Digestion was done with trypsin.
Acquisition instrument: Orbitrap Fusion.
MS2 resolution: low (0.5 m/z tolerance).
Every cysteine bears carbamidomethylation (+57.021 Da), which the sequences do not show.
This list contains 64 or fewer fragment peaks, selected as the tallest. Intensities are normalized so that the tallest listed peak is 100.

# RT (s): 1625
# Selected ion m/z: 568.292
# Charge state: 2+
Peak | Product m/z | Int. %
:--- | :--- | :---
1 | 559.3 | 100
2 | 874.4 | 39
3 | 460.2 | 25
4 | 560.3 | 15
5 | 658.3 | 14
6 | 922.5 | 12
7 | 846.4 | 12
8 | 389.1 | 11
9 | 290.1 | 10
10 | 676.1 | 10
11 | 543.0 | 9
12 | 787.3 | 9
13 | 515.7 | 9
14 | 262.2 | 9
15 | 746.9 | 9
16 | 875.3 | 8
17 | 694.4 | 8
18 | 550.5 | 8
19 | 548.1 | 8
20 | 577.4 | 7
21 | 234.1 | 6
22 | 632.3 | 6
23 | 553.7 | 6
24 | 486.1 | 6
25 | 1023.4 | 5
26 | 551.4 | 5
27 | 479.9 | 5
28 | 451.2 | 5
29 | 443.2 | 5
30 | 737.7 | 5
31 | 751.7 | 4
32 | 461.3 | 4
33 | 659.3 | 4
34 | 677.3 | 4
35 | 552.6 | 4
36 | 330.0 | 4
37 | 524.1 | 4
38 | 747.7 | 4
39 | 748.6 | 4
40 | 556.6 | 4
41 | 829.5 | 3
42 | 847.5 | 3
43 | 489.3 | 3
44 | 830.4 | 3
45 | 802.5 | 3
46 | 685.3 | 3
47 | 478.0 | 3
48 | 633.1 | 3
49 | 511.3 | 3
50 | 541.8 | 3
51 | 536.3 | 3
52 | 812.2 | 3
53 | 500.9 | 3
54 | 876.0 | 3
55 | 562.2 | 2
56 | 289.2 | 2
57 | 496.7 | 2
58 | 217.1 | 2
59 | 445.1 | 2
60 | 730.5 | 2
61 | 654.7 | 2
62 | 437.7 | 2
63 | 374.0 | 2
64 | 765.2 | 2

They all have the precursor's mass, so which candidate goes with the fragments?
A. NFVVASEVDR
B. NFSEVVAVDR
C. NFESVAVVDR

B, peptide NFSEVVAVDR.

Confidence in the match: almost certain
Peak identities:
290.1,y2 +DR
389.1,y3 +V
460.2,y4 +A
658.3,y6 +VV
787.3,y7 +E
874.4,y8 +S
437.7,y8^2
262.2,b2 +NF
577.4,b5 +SEV
676.1,b6 +V
846.4,b8 +AV
443.2,y4-17
234.1,a2
461.3,y4 13C
677.3,b6 13C
847.5,b8 13C
875.3,y8 13C